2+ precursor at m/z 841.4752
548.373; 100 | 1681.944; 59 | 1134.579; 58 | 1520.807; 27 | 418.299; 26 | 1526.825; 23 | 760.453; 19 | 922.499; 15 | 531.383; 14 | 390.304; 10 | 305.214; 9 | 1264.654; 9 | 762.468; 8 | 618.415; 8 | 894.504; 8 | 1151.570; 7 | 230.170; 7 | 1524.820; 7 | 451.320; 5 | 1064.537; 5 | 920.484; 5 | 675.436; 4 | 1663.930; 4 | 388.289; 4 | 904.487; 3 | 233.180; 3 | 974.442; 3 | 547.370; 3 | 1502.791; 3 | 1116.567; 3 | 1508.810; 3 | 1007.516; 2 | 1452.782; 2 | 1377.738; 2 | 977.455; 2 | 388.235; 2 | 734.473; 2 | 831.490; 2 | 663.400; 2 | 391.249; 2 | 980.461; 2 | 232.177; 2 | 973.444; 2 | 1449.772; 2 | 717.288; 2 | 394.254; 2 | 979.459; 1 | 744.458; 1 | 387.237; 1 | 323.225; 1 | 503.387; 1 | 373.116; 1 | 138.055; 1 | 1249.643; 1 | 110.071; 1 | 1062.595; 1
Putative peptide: [TMTpro]-ILSGSC[Carbamidomethyl]PDPK[TMTpro]
ID confidence: very high, 99%
Formula: C61[13C]14H126N14[15N]4O22S
Calculated monoisotopic mass: 1680.9366 Da
Backbone bonds with an ion: 9 of 9
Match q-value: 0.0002
Protein: Deubiquitinating protein VCPIP1 (Vcpip1, Q8CF97)
Position in protein: 43-52
Taxon: Rattus norvegicus
Observed mass: 1680.936 Da
Order not shown by the fragments: none
Assigned peaks: 305.214: cleaved tag | 373.116: int. C[Carbamidomethyl]PD | 390.304: a1+ | 418.299: b1+ | 451.320: y1+ | 503.387: a2+ | 531.383: b2+ | 548.373: y2+ | 618.415: b3+ | 663.400: y3+ | 675.436: b4+ | 734.473: a5+ | 744.458: b5-H2O+ | 760.453: y4+ | 762.468: b5+ | 894.504: a6+ | 904.487: b6-H2O+ | 920.484: y5+ | 922.499: b6+ | 1007.516: y6+ | 1064.537: y7+ | 1116.567: b8-H2O+ | 1134.579: b8+ | 1151.570: y8+ | 1264.654: y9+ | 1681.944: precursor+

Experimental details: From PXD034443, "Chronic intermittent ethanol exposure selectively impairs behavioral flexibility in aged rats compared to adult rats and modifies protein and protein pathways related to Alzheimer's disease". Species of origin: Rattus norvegicus. Experimental condition: material: hippocampus; time: young adult (8 weeks old at start); tmt mix: ethanol gavage and water gavage rats; fraction: 9. The proteins were cleaved with trypsin. For these measurements the instrument was Q Exactive HF.